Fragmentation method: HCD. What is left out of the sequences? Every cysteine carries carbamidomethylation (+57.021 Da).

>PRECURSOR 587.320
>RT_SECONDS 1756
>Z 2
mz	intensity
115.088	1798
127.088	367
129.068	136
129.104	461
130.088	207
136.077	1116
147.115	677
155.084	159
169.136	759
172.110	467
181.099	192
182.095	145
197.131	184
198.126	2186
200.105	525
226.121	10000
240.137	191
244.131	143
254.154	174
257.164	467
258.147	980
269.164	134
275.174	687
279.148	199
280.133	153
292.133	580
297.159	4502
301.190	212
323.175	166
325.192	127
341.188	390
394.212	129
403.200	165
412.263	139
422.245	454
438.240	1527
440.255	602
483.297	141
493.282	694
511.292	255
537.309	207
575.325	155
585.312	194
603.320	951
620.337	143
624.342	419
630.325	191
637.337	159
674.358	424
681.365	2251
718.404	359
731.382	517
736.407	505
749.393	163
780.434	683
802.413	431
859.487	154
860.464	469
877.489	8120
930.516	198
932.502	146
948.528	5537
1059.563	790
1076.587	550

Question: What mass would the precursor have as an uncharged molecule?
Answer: 1172.625 Da, found by subtracting 1.00728 from the m/z and multiplying the difference by 2.

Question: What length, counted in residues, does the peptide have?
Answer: 11 amino acid residues.

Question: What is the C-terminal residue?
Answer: Lysine (K)

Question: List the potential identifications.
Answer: PQAPVGSVYQK (99%)

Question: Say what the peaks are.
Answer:
y1-18: 129.104
y1-17: 130.088
imm(Y): 136.077
y1: 147.115
internal-PV-28: 169.136
internal-QA-28: 172.110
internal-PV: 197.131
a2: 198.126
internal-QA: 200.105
b2: 226.121
internal-VGS: 244.131
internal-PVG: 254.154
y2-18: 257.164
y2-17: 258.147
a3: 269.164
y2: 275.174
b3-18: 279.148
b3-17: 280.133
internal-YQ: 292.133
b3: 297.159
internal-APVG: 325.192
y6^2+: 341.188
b4: 394.212
y3: 438.240
internal-PVGSV: 440.255
b5: 493.282
y4: 537.309
internal-PVGSVY: 603.320
y5: 624.342
b7: 637.337
y6: 681.365
b8-18: 718.404
b8: 736.407
y7: 780.434
y8-17: 860.464
y8: 877.489
y9-18: 930.516
y9: 948.528
y10-17: 1059.563
y10: 1076.587

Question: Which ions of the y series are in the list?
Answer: y1, y2, y3, y4, y5, y6, y7, y8, y9 and y10.

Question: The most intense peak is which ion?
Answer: The peak at m/z 226.121 comes from b2, that is, the first 2 residues (PQ), charge 1+.

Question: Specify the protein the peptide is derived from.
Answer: Drebrin-like protein (DBNL, Q9UJU6), residues 154 to 164.

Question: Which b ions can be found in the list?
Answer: b2, b3, b4, b5, b7 and b8.